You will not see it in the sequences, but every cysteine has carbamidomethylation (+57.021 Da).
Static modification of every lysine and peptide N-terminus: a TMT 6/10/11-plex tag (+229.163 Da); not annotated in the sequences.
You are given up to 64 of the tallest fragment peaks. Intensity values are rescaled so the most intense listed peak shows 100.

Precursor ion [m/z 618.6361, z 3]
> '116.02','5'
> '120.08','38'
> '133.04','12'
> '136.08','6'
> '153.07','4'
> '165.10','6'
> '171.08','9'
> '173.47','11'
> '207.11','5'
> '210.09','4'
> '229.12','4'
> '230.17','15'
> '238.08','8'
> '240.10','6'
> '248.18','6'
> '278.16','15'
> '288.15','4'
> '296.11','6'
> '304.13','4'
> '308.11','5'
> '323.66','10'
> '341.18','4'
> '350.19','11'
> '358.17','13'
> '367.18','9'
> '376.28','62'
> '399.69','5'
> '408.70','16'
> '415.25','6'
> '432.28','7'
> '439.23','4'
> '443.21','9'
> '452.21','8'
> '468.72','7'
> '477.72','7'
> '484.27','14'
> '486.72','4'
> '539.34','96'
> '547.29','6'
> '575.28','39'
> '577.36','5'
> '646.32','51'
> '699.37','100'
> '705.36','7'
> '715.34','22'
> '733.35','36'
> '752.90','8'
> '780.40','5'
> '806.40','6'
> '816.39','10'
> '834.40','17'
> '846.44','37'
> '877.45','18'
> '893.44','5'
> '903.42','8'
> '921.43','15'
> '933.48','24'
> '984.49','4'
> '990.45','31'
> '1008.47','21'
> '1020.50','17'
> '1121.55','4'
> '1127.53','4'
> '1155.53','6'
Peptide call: AGGCASTSSFCYK (99%)
Mods: only the fixed ones
Source protein: Pherophorin domain-containing protein (CHLRE_10g451752v5, A0A2K3DB82)
Residues: 521-533
Taxon: Chlamydomonas reinhardtii
Order not fixed by the main ion series: A1-G3
Identified fragments:
y1: 376.28
y2: 539.34
y3: 699.37
y3^2: 350.19
y4: 846.44
y5: 933.48
y6: 1020.50
y7: 1121.55
b3: 415.25
b4: 575.28
b5: 646.32
b6: 733.35
b7: 834.40
b8: 921.43
b9: 1008.47
b10: 1155.53
b6-H2O: 715.34
b7-H2O: 816.39
b8-H2O: 903.42
b9-H2O: 990.45
a4: 547.29
a7: 806.40
a8: 893.44
internal-FC: 308.11
imm. F: 120.08
imm. C(cam): 133.04
imm. Y: 136.08
cleaved tag: 230.17

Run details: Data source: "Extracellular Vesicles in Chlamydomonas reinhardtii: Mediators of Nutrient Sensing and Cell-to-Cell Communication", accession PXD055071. Source species: Chlamydomonas reinhardtii. Sample details: material: extracellular vesicles from culture medium. enzyme=trypsin. Instrument = Orbitrap Fusion; fragmentation = HCD.